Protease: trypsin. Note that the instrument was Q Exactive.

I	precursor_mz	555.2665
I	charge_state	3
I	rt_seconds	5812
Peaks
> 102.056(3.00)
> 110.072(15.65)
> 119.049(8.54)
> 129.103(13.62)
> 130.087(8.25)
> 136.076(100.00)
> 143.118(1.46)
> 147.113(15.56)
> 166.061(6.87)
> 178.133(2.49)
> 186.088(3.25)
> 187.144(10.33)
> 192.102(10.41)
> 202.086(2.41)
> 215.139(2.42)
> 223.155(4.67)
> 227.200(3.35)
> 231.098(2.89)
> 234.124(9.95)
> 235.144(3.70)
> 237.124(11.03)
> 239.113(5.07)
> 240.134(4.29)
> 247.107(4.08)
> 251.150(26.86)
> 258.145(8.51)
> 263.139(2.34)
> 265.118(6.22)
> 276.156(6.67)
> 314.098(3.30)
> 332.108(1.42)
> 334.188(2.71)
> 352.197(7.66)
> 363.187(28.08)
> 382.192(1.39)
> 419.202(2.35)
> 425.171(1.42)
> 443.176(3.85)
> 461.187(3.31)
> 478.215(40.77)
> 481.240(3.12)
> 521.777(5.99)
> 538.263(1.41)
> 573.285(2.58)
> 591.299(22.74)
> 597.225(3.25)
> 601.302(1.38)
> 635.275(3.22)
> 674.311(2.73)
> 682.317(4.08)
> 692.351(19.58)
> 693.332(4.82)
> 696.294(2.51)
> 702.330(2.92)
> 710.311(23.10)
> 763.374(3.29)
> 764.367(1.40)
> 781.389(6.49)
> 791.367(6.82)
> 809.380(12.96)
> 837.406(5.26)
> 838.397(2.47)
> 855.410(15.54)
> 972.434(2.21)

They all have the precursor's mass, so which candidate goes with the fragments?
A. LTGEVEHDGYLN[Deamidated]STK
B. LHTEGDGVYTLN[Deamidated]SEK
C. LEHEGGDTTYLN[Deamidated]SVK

B, which is LHTEGDGVYTLN[Deamidated]SEK.

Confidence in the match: confident, 99%
Fragment matches: y1 = 147.113 | y2 = 276.156 | y3 = 363.187 | y4 = 478.215 | y5 = 591.299 | y6 = 692.351 | y7 = 855.410 | b2 = 251.150 | b3 = 352.197 | b4 = 481.240 | b5 = 538.263 | b7 = 710.311 | b8 = 809.380 | b9 = 972.434 | y1-18 = 129.103 | y1-17 = 130.087 | y2-18 = 258.145 | y4-17 = 461.187 | y4-17(2+) = 231.098 | y5-18 = 573.285 | y7-18 = 837.406 | y7-18(2+) = 419.202 | b3-18 = 334.188 | b6-18 = 635.275 | b8-18 = 791.367 | a2 = 223.155 | a7 = 682.317 | a8 = 781.389 | int(TL-28) = 187.144 | int(TL) = 215.139 | int(VY-28) = 235.144 | int(YT-28) = 237.124 | int(HT) = 239.113 | int(YT-18) = 247.107 | int(VY) = 263.139 | int(YT) = 265.118 | int(N[Deamidated]SE-18) = 314.098 | int(N[Deamidated]SE) = 332.108 | Imm-E = 102.056 | Imm-H = 110.072 | Imm-Y = 136.076